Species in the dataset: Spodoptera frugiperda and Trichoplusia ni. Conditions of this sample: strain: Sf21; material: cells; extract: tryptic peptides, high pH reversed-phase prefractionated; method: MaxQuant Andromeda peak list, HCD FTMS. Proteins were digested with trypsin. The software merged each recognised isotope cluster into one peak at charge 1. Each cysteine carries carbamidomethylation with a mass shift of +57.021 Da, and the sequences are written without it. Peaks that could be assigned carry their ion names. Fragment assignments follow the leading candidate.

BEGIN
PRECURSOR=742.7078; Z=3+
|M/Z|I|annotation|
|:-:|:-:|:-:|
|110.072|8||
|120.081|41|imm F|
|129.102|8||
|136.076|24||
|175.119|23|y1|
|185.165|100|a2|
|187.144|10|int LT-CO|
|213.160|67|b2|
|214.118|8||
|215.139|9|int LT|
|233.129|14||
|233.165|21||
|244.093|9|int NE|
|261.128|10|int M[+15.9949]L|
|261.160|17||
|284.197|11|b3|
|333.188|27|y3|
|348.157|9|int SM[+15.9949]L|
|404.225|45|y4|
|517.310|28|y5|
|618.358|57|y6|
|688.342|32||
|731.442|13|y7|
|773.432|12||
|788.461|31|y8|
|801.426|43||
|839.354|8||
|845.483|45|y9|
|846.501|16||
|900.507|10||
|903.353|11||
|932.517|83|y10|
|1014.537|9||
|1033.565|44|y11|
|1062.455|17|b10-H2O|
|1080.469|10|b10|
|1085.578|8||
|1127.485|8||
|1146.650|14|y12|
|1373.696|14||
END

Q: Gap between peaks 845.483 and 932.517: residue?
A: The gap equals 87.034 and corresponds to serine (S), which has a residue mass of 87.032.

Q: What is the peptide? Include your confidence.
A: IVAGFDNESM[+15.9949]LTSGGLTIAGTR (near certain)

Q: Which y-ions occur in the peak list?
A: y1, y3, y4, y5, y6, y7, y8, y9, y10, y11 and y12.

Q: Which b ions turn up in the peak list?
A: b2, b3 and b10.